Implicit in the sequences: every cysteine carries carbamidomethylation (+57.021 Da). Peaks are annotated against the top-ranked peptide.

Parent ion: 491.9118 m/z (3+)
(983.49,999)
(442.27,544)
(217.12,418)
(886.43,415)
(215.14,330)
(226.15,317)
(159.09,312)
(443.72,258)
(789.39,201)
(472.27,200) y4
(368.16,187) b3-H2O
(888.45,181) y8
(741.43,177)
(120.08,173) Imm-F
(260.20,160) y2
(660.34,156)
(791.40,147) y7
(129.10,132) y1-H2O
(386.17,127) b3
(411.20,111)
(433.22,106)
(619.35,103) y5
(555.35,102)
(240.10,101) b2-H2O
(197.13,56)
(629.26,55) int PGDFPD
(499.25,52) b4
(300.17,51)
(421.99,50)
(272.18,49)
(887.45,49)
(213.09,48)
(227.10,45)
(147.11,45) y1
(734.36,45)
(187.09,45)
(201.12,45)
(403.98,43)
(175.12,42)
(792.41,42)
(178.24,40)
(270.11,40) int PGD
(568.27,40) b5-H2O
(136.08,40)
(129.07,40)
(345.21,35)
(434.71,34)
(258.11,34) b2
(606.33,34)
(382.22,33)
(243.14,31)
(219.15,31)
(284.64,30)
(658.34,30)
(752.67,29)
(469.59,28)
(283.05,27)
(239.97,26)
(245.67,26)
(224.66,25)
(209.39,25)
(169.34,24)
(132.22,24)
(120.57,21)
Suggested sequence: EQQISPGDFPDIK
Estimated confidence: 0.99
Modified residues: none
Elemental formula: C65H100N16O23
Precursor error: -0.8 ppm
Explained intensity: 24%
Bonds covered: 9 of 12
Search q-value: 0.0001

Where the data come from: Species listed for the study: Spodoptera frugiperda and Trichoplusia ni. Protease for the digest: trypsin. The peak lists were processed by MaxQuant, which moves fragments of known charge to their 1+ m/z.